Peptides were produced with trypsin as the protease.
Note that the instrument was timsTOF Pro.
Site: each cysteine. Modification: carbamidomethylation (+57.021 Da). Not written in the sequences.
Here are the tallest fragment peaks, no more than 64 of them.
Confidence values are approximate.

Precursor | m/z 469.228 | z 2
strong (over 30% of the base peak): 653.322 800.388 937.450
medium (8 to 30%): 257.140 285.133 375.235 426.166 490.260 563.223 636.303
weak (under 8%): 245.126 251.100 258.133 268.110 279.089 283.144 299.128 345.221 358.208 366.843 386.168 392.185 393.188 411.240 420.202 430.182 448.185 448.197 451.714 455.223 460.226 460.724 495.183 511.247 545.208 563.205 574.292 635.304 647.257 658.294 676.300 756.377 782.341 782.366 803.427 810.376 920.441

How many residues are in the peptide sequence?
Residues: 7.

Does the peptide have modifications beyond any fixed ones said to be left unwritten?
No, none.

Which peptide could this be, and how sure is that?
HFYDLSR
Reliability: secure, 99%

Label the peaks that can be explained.
mz,ion
245.126,y2-NH3
257.140,a2
285.133,b2
358.208,y3-NH3
375.235,y3
392.185,y6-NH3++
420.202,a3
426.166,int FYD
430.182,b3-H2O
448.197,b3
460.226,precursor-H2O++
490.260,y4
545.208,b4-H2O
563.223,b4
635.304,y5-H2O
636.303,y5-NH3
653.322,y5
658.294,b5-H2O
676.300,b5
800.388,y6
937.450,precursor

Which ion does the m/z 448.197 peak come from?
m/z 448.197: b3, the first 3 residues (HFY), charge 1+.

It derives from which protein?
Molecular chaperone (Amuc_1789, B2UMQ1), residues 103 to 109.

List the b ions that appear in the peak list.
b2, b3, b4 and b5.